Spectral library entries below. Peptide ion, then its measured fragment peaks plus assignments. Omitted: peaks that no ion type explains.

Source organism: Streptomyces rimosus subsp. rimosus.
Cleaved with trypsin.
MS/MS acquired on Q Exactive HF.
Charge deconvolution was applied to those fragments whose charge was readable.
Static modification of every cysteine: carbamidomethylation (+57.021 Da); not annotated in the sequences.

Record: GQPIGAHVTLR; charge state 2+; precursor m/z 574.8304
(84.045, 9) Q-NH3 immonium
(86.097, 59) L/I immonium
(101.072, 12) Q immonium
(110.072, 40) H immonium
(112.087, 8) R-NH3 immonium
(129.066, 12) internal GA
(143.118, 4) internal IG-CO
(157.109, 3) y1-H2O
(158.093, 13) a2
(169.061, 21) b2-NH3
(171.113, 6) internal IG
(173.129, 5) internal VT-CO
(175.120, 61) y1
(183.113, 4) internal VT-H2O
(183.150, 39) internal PI-CO
(186.088, 32) b2
(187.144, 6) internal TL-CO
(197.129, 6) internal TL-H2O
(201.123, 5) internal VT
(211.144, 10) internal PI
(215.140, 6) internal TL
(226.118, 7) internal QP
(268.165, 7) internal PIG
(283.141, 6) b3
(288.203, 4) y2
(308.173, 4) internal AHV
(339.203, 4) internal QPI
(389.252, 4) y3
(433.769, 8) y8++
(476.265, 9) internal PIGAH
(488.318, 5) y4
(625.379, 12) y5
(696.417, 5) y6
(753.439, 72) y7
(866.525, 8) y8
(963.577, 100) y9
Confidence: secure, 99%

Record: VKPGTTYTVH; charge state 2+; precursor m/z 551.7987
(84.082, 76) K-NH3 immonium
(101.108, 7) K immonium
(110.072, 77) H immonium
(136.077, 27) Y immonium
(156.077, 78) y1
(211.146, 4) b2-NH3
(228.171, 20) b2
(255.147, 9) y2
(356.197, 10) y3
(542.793, 6) p-H2O++
(620.308, 8) y5
(778.383, 14) y7
(857.426, 19) y8-H2O
(875.429, 100) y8
Confidence: secure, 99%